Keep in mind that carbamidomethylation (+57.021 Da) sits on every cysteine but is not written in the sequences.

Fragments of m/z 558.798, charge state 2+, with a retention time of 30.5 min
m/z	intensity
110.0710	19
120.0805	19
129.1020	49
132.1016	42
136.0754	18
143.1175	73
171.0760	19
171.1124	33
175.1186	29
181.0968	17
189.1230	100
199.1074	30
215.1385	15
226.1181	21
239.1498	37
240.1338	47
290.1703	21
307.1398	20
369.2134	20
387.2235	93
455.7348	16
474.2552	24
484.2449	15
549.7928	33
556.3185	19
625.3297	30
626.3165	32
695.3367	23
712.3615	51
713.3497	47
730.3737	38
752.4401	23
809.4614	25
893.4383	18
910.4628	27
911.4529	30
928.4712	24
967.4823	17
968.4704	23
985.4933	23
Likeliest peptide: QKTGLDSPTGI
Assignment confidence: 99%
Next best: none in contention
Modifications: none
Chemical formula: C47H81N13O18
Calculated monoisotopic mass: 1115.5823 Da
Explained intensity: 69%
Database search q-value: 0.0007
Source protein: Fibronectin (FN1, P02751)
Precursor neutral mass: 1115.581 Da
Termini: one end was not made by the enzyme
Peak annotations: 132.1016 y1, 171.1124 y2-H2O, 181.0968 int. PT-H2O, 189.1230 y2, 199.1074 int. PT, 239.1498 b2-H2O, 240.1338 b2-NH3, 290.1703 y3, 369.2134 y4-H2O, 387.2235 y4, 455.7348 b9-H2O²⁺, 474.2552 y5, 484.2449 b10-H2O²⁺, 549.7928 parent-H2O²⁺, 625.3297 b6-H2O, 626.3165 b6-NH3, 712.3615 b7-H2O, 713.3497 b7-NH3, 730.3737 b7, 910.4628 b9-H2O, 911.4529 b9-NH3, 928.4712 b9, 967.4823 b10-H2O, 968.4704 b10-NH3, 985.4933 b10

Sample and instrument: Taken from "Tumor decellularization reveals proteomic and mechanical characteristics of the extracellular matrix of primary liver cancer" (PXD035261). The sample was sourced from Homo sapiens. Protease: trypsin. Fragmentation: HCD; instrument: Orbitrap Fusion Lumos.